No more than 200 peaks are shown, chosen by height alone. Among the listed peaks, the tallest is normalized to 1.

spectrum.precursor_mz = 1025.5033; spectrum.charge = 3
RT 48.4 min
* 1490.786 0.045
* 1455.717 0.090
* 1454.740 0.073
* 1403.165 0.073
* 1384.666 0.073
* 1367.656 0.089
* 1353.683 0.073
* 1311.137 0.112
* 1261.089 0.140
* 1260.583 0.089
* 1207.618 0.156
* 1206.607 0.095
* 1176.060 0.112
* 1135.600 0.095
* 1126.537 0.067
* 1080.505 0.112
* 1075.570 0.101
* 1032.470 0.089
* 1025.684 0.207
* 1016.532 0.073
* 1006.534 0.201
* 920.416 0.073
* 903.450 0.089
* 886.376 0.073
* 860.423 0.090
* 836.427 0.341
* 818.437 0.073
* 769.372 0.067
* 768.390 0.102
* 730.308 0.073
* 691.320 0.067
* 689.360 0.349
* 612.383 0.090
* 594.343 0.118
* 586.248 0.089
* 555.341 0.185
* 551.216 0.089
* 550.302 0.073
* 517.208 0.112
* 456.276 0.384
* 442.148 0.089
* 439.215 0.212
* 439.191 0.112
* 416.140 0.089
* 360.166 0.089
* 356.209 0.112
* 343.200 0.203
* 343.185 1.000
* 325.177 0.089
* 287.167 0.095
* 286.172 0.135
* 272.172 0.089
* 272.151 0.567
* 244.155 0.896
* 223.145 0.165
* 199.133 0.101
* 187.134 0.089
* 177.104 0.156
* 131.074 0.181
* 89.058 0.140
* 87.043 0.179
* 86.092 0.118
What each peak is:
m/z 343.200: b3+
m/z 416.140: internal GDQD
m/z 439.215: y3+
m/z 456.276: b4+
m/z 555.341: b5+
m/z 612.383: b6+
m/z 689.360: y5+
m/z 836.427: y6+
m/z 1006.534: y8+
m/z 1080.505: y18-H2O++
m/z 1135.600: y9+
m/z 1206.607: y10+
m/z 1260.583: y22++
m/z 1261.089: y22++ M+1
m/z 1353.683: y11+
m/z 1454.740: y12+
m/z 1455.717: b26-H2O++
Peptide call: (+57.02)-TIALVGLGDQDTYSETFAEGIFHIYEK, 35%; else something unlisted, 65%

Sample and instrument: Sample conditions: organism: Helicobacter pylori. Digested with trypsin.